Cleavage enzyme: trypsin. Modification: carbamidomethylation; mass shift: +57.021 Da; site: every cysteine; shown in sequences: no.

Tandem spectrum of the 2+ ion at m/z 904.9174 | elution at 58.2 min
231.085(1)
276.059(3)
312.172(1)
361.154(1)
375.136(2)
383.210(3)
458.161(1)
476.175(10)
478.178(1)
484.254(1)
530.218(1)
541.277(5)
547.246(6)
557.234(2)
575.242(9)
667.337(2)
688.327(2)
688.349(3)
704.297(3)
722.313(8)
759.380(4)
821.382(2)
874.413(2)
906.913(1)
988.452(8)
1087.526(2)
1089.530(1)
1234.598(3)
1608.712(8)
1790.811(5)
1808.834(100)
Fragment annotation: 312.172 -> y2; 383.210 -> y3; 484.254 -> y4; 541.277 -> y5; 688.349 -> y6; 759.380 -> y7; 874.413 -> y8; 988.452 -> y9; 1087.526 -> y10; 1234.598 -> y11; 667.337 -> y12²⁺; 1608.712 -> y14; 361.154 -> b3; 476.175 -> b4; 575.242 -> b5; 722.313 -> b6; 821.382 -> b7; 458.161 -> b4-H2O; 557.234 -> b5-H2O; 704.297 -> b6-H2O; 547.246 -> a5; 1808.834 -> p
Suggested sequence: SLCDVFVNDAFGTAHR
Confidence: 0.99
Calculated monoisotopic mass: 1807.8312 Da; Explained intensity: 91%; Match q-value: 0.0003; Specificity: one end was not made by the enzyme; Order not fixed by the main ion series: S1-L2, H15-R16